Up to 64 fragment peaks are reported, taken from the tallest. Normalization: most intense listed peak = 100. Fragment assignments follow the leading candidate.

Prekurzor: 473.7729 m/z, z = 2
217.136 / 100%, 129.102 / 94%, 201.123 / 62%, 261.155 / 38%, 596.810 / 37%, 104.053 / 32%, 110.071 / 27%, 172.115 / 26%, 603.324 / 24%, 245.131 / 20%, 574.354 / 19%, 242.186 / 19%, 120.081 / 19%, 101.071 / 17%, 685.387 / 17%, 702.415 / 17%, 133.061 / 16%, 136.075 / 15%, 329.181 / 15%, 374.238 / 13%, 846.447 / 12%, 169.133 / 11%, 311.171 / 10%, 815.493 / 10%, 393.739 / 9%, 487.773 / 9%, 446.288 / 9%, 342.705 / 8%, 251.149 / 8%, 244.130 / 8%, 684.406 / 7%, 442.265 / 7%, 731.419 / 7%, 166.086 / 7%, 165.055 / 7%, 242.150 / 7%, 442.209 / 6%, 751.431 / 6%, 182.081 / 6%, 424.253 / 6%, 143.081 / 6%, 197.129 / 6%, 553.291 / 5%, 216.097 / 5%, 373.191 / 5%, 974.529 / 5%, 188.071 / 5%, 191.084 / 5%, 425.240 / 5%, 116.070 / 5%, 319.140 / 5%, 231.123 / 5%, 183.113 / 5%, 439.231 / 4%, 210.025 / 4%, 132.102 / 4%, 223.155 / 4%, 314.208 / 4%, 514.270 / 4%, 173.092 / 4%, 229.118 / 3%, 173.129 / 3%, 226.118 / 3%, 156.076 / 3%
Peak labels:
* 133.061 = y1
* 261.155 = y2
* 374.238 = y3
* 574.354 = y5
* 702.415 = y6
* 815.493 = y7
* 245.131 = b2
* 373.191 = b3
* 244.130 = y2-NH3
* 684.406 = y6-H2O
* 685.387 = y6-NH3
* 342.705 = y6-H2O++
* 442.209 = b4-H2O
* 217.136 = a2
* 311.171 = internal-LQS-H2O
* 314.208 = internal-SII
* 329.181 = internal-LQS
* 442.265 = internal-LQSI
* 101.071 = imm(Q)
* 104.053 = imm(M)
Rank 1: MLQSIIKN
Probability correct: 0.99
Modified residues: none
Theoretical neutral mass: 945.5317 Da
Bond coverage: 6 of 7
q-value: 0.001
Protein match: ATP synthase F(0) complex subunit j, mitochondrial (ATP5MJ, P56378)
Position in protein: 1-8
Protein's organism: Homo sapiens
Precursor neutral mass: 945.531 Da
Residues whose order the peaks leave open: S4-I5

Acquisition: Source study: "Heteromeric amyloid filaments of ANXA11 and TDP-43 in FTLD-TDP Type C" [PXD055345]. The sample analysed here came from Homo sapiens. Experimental condition: material: prefrontal cortex, sarkosyl-insoluble filament extract; clinical group: FTLD-TDP type C; extract: sarkosyl-insoluble, chymotrypsin digest; fraction: 4. Cleavage enzyme: chymotrypsin. Acquired on Q Exactive Plus with HCD.